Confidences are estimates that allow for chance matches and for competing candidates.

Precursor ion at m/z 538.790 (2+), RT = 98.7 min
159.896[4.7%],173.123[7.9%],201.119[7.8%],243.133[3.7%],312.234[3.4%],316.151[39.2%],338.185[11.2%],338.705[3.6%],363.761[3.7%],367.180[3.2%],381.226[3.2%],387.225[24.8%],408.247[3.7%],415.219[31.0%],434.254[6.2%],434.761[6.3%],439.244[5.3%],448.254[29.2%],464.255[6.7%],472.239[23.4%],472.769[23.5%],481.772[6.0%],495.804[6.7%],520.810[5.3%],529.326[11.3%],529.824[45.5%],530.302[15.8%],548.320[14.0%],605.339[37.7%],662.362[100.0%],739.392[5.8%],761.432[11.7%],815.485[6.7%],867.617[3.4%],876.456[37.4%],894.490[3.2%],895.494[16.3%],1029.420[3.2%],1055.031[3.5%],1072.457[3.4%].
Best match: SLDVGGPLRY, confident, 99%
Matched intensity: 66%
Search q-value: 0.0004
From protein: Peroxisomal membrane protein 2 (PXMP2, Q9NR77)
Location: 66-75
Protein's organism: Homo sapiens
Precursor neutral mass: 1075.565 Da
Stretches of unproven order: S1-L2, P7-L8
What each peak is: 316.151 is b3, 338.185 is y2, 381.226 is y7++, 387.225 is a4, 415.219 is b4, 439.244 is b9-H2O++, 448.254 is b9++, 472.239 is b5, 548.320 is y4, 605.339 is y5, 662.362 is y6, 739.392 is b8, 761.432 is y7, 876.456 is y8, 895.494 is b9

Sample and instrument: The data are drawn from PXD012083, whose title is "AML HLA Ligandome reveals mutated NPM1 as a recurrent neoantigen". Material from Homo sapiens was analysed. Was there a digestion step? No, the peptides were measured without protease treatment. Fragmentation technique: CID.